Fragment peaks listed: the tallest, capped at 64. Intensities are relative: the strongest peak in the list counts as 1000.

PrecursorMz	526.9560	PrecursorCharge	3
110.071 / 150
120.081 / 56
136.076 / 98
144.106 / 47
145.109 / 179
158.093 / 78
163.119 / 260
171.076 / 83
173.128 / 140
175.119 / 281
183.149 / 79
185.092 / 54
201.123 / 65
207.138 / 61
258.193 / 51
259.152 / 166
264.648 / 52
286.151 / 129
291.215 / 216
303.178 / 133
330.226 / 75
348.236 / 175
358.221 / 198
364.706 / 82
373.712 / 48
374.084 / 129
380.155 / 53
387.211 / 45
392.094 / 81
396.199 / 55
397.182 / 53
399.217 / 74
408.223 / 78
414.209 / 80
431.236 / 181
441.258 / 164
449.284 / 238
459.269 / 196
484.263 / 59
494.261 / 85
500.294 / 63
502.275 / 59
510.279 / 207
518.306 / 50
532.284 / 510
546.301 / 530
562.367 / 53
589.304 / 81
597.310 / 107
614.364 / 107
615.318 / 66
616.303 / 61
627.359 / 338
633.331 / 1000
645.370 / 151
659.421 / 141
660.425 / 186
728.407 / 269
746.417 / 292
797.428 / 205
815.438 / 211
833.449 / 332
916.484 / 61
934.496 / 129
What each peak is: 633.331 y5+, 546.301 b4+, 532.284 y4+, 627.359 b5-H2O+, 833.449 b7+, 746.417 b6+, 175.119 y1+, 728.407 b6-H2O+, 815.438 b7-H2O+, 358.221 b2+, 459.269 b3+, 431.236 y3+, 145.109 intact tag, 259.152 b1+, 441.258 b3-H2O+, 645.370 b5+, 173.128 internal VT-CO, 303.178 y2+, 934.496 y8+, 286.151 y2-NH3+, 364.706 y6-H2O++, 414.209 y3-NH3+, 408.223 y7-H2O++, 158.093 y1-NH3+, 330.226 a2+, 615.318 y5-H2O+, 201.123 internal VT, 616.303 y5-NH3+, 916.484 y8-H2O+, 518.306 a4+, 373.712 y6++
Best candidate: [+144.1021]-NVTSVTSLTTQQR
P(correct): 99%
Modified residues: an iTRAQ 4-plex tag on the N-terminus
Chemical formula: C62[13C]3H115N20[15N]O24
Theoretical neutral mass: 1577.8495 Da
Backbone bonds with an ion: 12 of 12
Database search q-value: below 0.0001
Neutral mass: 1577.846 Da

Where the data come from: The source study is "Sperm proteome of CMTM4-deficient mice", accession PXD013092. This one is from Mus musculus. Experimental condition: material: sperm; itraq mix: Cmtm4 knockout and wild type. The protease used was trypsin. Data were collected on Q Exactive.